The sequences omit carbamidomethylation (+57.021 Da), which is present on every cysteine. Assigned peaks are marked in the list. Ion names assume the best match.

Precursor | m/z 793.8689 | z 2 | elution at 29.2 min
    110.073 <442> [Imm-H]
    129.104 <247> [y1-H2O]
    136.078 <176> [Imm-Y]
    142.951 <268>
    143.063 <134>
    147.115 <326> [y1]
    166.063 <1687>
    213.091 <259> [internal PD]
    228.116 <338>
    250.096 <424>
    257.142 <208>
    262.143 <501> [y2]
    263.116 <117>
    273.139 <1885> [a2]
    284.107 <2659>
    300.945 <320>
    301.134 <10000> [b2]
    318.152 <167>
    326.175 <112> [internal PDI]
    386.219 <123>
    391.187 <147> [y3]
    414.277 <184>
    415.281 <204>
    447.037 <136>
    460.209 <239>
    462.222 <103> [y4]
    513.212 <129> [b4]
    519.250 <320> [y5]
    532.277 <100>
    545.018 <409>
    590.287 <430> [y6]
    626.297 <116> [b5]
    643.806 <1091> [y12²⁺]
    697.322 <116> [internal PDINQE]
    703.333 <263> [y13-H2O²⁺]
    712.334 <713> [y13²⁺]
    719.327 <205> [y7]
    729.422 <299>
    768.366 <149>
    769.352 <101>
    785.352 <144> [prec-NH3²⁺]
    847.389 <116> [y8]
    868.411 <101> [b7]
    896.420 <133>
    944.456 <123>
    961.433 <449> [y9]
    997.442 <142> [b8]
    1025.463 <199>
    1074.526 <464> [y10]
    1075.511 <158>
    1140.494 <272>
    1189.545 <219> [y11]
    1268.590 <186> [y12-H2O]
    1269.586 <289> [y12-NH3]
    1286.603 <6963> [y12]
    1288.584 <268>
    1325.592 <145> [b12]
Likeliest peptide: YHPDINQEAGAEDK (99%)
PTMs: none; Molecular formula: C67H99N19O26; Calculated mass: 1585.7009 Da; Backbone bonds with an ion: 13 of 13; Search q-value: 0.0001; Protein match: Chaperone protein DnaJ (dnaJ, A0AAW9K179); Residues: 32-45; Taxon: Carnobacterium maltaromaticum; Order taken from the database: none

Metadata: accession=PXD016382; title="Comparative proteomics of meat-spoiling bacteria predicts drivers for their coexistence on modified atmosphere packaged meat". The sample: material: bacterial cells; medium: meat simulation medium; time: exponential growth phase. Proteins were digested with trypsin. Mass spectrometer: Q Exactive HF-X. Fragmentation method: HCD.